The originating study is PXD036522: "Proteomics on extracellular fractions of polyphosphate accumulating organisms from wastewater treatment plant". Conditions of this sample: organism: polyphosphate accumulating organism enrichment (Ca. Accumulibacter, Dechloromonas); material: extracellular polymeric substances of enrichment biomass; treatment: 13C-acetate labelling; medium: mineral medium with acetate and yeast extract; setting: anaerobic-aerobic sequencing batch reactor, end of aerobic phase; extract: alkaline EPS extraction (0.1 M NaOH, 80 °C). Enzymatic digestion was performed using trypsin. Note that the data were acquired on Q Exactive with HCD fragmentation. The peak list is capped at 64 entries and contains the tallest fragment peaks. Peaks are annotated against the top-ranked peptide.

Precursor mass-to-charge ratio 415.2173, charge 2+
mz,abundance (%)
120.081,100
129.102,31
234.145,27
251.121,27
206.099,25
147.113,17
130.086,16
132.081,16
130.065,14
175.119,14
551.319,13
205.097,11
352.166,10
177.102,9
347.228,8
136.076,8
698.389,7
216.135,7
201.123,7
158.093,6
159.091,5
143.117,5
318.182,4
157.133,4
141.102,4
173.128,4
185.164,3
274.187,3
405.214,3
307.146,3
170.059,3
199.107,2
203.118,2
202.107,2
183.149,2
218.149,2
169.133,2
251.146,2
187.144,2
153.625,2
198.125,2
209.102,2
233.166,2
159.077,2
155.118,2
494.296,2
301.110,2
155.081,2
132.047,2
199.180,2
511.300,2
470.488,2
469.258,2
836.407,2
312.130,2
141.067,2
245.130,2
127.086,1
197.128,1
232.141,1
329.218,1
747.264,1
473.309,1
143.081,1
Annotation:
147.11 → y1
234.15 → y2
347.23 → y3
494.30 → y4
551.32 → y5
698.39 → y6
129.10 → y1-18
130.09 → y1-17
216.14 → y2-18
329.22 → y3-18
251.12 → a2
173.13 → internal LS-28
177.10 → internal FG-28
201.12 → internal LS
205.10 → internal FG
318.18 → internal GFL
352.17 → internal FGF
405.21 → internal GFLS
120.08 → imm. F
Ranked matches:
1. MFGFLSK - secure, 99%
PTMs: none
Chemical formula: C40H60N8O9S
Matched intensity: 64%
Backbone bonds with an ion: 6 of 6
Stretches of unproven order: none